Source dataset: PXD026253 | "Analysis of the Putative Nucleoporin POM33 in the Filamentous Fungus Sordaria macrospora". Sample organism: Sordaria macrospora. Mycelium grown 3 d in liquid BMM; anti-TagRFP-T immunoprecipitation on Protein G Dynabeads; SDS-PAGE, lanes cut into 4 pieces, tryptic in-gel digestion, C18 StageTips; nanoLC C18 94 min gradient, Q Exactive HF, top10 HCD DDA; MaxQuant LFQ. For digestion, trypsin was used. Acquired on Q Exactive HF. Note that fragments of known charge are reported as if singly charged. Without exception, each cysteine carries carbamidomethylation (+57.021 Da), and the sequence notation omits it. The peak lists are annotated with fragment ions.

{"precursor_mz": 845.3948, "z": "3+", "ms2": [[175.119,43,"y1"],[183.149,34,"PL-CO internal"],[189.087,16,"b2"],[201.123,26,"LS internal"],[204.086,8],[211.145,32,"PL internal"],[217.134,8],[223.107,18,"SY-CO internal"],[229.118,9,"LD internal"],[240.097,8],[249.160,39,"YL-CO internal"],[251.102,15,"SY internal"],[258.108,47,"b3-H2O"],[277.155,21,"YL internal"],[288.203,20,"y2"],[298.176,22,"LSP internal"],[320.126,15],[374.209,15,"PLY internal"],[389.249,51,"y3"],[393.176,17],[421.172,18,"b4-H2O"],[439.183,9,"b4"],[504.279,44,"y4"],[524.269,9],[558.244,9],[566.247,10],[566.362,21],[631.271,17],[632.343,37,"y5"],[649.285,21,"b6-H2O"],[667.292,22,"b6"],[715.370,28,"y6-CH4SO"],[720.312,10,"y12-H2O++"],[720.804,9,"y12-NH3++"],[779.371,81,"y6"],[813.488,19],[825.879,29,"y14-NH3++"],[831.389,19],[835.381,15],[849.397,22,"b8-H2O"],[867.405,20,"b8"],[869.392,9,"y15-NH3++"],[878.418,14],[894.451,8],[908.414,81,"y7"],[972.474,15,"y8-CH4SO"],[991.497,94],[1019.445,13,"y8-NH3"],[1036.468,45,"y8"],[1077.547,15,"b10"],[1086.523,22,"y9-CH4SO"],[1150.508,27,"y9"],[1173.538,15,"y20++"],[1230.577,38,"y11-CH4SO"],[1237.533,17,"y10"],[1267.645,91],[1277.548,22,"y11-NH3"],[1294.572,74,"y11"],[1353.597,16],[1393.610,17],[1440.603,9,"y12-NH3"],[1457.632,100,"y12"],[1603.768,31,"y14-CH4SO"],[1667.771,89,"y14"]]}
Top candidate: TSSYLDLSPLYGSNQEM(+15.99)QDTIR (99%)
Elemental formula: C107H168N28O41S
Theoretical neutral mass: 2533.1642 Da
Cleavages seen: 16 of 21
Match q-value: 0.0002
Precursor neutral mass: 2533.163 Da
Order taken from the database: T1-S2, S3-Y4, L5-D6, L7-S8, P9-L10